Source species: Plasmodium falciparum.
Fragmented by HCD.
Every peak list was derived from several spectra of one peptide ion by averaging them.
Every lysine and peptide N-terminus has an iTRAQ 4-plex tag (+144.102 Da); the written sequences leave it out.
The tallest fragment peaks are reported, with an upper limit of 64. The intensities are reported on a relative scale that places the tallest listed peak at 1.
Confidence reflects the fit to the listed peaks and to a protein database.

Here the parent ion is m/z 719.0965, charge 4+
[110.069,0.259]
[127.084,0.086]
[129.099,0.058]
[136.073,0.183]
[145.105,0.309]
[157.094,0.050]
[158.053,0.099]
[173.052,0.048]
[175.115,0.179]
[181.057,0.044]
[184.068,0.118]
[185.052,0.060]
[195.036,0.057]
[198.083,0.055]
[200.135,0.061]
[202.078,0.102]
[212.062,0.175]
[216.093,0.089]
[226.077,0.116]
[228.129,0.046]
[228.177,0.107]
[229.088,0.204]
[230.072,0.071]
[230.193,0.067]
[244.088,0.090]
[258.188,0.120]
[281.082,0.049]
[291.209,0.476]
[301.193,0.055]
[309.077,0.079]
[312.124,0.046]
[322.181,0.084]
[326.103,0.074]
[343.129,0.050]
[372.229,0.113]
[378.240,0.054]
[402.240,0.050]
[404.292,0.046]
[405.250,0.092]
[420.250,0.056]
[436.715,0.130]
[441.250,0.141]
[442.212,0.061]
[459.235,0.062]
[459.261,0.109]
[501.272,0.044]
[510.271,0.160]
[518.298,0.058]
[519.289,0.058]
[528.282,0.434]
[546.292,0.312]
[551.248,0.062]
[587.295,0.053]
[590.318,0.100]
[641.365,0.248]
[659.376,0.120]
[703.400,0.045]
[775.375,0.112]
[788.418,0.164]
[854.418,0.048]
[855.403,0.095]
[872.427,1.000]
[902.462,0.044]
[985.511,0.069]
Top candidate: INSSIENSNNNNNNNTIPSTQHFR
Match probability: 0.99
Cleavages seen: 14 of 23; Order not fixed by the main ion series: S8-T16, S19-T20
Assigned peaks: y7+ at 872.43, b4-H2O+ at 528.28, b4+ at 546.29, cleaved tag at 145.11, imm(H) at 110.07, b5-H2O+ at 641.37, int NN at 229.09, y1+ at 175.12, b6+ at 788.42, b3-H2O+ at 441.25, y7++ at 436.72, b5+ at 659.38, b1+ at 258.19, int NS-H2O at 184.07, int EN-H2O at 226.08, b2+ at 372.23, y6+ at 775.38, b3+ at 459.26, int NS at 202.08, y7-NH3+ at 855.40, int EN at 244.09, int NT at 216.09, y2+ at 322.18, y8+ at 985.51, a1+ at 230.19, int PSTQH at 551.25, y3+ at 459.24, y3-NH3+ at 442.21, a4+ at 518.30, int NT-H2O at 198.08, y4+ at 587.30, int NNN at 343.13, y7-H2O+ at 854.42, b7+ at 902.46